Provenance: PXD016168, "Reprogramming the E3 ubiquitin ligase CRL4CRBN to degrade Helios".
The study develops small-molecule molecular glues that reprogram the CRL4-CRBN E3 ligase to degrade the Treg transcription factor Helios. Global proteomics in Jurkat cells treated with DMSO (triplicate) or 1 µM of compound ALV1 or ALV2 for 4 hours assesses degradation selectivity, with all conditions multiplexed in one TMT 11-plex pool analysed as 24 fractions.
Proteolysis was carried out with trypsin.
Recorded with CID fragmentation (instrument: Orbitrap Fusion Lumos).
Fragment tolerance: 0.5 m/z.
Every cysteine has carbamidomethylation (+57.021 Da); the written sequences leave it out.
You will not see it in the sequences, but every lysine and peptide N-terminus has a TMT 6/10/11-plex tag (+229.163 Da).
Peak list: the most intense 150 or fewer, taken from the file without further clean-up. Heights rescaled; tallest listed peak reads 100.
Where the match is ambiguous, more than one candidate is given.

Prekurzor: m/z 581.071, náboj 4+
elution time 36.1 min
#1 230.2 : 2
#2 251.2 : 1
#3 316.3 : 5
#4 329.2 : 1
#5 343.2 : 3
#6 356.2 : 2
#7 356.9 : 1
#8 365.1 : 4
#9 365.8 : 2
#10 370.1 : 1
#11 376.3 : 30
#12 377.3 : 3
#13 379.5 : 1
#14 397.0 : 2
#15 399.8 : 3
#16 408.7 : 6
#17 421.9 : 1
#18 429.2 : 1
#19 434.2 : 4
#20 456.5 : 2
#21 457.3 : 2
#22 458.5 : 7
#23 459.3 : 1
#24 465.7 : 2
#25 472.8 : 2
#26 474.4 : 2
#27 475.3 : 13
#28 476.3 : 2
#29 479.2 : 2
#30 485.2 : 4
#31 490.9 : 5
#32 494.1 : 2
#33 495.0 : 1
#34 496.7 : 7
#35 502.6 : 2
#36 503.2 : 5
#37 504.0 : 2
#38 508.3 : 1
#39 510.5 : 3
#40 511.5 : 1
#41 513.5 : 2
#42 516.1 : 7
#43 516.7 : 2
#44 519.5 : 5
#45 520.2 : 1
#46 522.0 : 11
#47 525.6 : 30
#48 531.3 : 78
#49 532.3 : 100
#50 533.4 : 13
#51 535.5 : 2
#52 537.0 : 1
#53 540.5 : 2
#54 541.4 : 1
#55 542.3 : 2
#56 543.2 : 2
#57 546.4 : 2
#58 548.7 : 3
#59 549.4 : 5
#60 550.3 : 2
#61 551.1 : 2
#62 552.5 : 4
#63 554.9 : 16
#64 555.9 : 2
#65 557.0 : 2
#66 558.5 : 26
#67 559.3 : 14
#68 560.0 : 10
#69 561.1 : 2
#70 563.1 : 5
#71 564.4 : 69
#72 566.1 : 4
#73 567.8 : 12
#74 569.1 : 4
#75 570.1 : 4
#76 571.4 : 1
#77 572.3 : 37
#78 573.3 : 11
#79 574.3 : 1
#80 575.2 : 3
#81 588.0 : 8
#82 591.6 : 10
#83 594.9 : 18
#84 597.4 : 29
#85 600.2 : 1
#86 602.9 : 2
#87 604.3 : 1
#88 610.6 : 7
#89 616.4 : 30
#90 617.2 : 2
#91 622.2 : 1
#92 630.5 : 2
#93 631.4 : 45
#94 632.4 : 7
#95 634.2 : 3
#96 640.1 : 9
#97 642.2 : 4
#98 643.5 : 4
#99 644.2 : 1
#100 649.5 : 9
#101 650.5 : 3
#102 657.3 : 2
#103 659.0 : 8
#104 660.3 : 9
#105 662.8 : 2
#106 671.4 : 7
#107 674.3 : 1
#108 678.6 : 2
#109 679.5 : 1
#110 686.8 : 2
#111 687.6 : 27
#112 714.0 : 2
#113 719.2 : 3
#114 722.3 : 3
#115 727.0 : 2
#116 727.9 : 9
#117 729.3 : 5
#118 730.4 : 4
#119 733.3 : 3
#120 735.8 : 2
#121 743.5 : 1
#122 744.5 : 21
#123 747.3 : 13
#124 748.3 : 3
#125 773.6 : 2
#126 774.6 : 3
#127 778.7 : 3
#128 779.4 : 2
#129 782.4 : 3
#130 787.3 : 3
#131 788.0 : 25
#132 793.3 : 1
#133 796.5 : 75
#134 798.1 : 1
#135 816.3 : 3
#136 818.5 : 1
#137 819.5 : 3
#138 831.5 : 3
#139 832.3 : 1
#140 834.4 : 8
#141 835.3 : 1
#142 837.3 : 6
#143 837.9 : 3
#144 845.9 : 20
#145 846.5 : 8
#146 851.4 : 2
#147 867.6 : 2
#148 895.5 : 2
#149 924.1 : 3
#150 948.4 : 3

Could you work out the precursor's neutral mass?
The expression (m/z − 1.00728) × 4 evaluates to 2320.255 Da.

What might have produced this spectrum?
* VEDSSSNGQAHIHVVGVK, probability 99%

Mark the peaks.
376.3 is y1, 475.3 is y2, 532.3 is y3, 631.4 is y4, 594.9 is y9²⁺, 687.6 is y11²⁺, 744.5 is y12²⁺, 554.9 is y14³⁺, 660.3 is b4, 747.3 is b5, 834.4 is b6, 948.4 is b7, 727.9 is b12²⁺, 796.5 is b13²⁺, 531.3 is b13³⁺, 845.9 is b14²⁺, 564.4 is b14³⁺, 597.4 is b15³⁺, 649.5 is b17³⁺, 729.3 is b5-H2O, 816.3 is b6-H2O, 558.5 is b9-H2O²⁺ or b14-H2O³⁺, 788.0 is y13²⁺ or b13-NH3²⁺, 377.3 is y1 M+1, 476.3 is y2 M+1, 533.4 is y3 M+1, 632.4 is y4 M+1, 748.3 is b5 M+1, 835.3 is b6 M+1

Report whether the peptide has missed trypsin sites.
No missed sites.